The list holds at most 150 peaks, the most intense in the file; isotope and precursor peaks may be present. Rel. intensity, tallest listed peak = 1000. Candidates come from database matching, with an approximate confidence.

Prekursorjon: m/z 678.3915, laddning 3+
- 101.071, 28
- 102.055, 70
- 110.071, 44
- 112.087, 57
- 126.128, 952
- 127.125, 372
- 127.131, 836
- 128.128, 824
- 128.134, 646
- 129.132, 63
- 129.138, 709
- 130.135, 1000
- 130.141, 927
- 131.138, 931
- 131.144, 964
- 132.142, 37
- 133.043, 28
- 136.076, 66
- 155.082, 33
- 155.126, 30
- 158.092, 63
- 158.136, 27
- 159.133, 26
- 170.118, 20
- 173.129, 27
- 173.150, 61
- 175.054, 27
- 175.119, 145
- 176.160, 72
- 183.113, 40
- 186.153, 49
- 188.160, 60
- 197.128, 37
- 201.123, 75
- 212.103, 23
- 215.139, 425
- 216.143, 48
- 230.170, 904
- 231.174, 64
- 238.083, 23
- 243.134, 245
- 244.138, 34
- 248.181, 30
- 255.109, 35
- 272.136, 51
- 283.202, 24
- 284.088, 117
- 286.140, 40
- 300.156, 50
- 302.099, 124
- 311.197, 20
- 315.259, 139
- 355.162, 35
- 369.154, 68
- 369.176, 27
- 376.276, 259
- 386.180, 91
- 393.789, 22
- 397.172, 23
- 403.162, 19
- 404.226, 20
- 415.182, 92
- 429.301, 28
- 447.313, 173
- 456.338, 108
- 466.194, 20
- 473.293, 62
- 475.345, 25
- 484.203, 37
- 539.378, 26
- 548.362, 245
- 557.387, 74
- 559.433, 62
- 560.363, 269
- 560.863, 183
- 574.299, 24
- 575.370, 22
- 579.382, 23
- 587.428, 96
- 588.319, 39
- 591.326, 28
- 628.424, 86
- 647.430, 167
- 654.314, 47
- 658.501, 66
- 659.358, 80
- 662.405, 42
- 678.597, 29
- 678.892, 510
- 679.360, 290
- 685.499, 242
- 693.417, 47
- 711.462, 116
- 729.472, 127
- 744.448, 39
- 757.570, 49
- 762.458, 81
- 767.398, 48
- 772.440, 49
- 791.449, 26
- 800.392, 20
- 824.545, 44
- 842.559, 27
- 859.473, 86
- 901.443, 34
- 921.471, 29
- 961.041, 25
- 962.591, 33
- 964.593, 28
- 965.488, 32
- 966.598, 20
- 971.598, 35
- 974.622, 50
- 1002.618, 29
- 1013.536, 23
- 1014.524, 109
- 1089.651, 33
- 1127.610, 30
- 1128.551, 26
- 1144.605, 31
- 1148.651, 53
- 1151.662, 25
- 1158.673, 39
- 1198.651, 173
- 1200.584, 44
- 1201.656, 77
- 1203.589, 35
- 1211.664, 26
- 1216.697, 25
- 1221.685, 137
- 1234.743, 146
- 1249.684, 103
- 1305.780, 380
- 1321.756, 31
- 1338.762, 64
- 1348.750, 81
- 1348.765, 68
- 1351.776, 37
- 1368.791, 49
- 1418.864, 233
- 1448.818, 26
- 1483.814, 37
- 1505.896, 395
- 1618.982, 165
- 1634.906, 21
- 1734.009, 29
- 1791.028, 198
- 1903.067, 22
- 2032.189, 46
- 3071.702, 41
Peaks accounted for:
  376.28 y1 +K[TMT6plex]
  447.31 y2 +A
  548.36 y3 +T
  647.43 y4 +V
  762.46 y5 +D
  560.36 y6(2+) +K[TMT6plex]
  1234.74 y7 +D
  1305.78 y8 +A
  1418.86 y9 +L
  1505.90 y10 +S
  1618.98 y11 +L
  1734.01 y12 +D
  1791.03 y13 +G
  243.13 b2 +LE
  300.16 b3 +G
  415.18 b4 +D
  429.30 y2-H2O
  744.45 y5-H2O
  397.17 b4-H2O
  215.14 a2
  284.09 int EGD-H2O
  286.14 int GDL
  302.10 int EGD
  588.32 int DK[TMT6plex]D
  659.36 int ADK[TMT6plex]D
  102.06 immonium E
  230.17 tag ion
  126.13 reporter ion
  127.13 reporter ion
  127.13 reporter ion
  128.13 reporter ion
  128.13 reporter ion
  129.13 reporter ion
  129.14 reporter ion
  130.14 reporter ion
  130.14 reporter ion
  131.14 reporter ion
  131.14 reporter ion
  132.14 reporter ion isotope
  216.14 a2 isotope
  231.17 tag ion isotope
  244.14 b2 isotope
  560.86 y6(2+) isotope
Ranking:
#1 LEGDLSLADK[TMT6plex]DVTAK[TMT6plex]: 0.99
Elemental formula: C83[13C]8H155N19[15N]2O30 | Theoretical neutral mass: 2032.1458 Da | Intensity explained: 69% | Bonds covered: 13 of 14 | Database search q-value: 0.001

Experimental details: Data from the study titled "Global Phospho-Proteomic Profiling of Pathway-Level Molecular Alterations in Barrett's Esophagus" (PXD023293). Sample origin: Homo sapiens. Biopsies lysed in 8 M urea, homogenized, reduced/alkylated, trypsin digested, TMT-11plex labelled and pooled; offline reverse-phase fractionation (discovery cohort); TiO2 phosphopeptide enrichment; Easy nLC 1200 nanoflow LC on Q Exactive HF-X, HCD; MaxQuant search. Recorded for this sample: material: esophageal biopsy; multiplexed: Barrett's esophagus, paired adjacent normal and non-Barrett's control biopsies. Proteins were subjected to digestion with trypsin. The instrument was Q Exactive HF-X. Where isotope peaks gave a fragment's charge, it was converted to its singly charged m/z.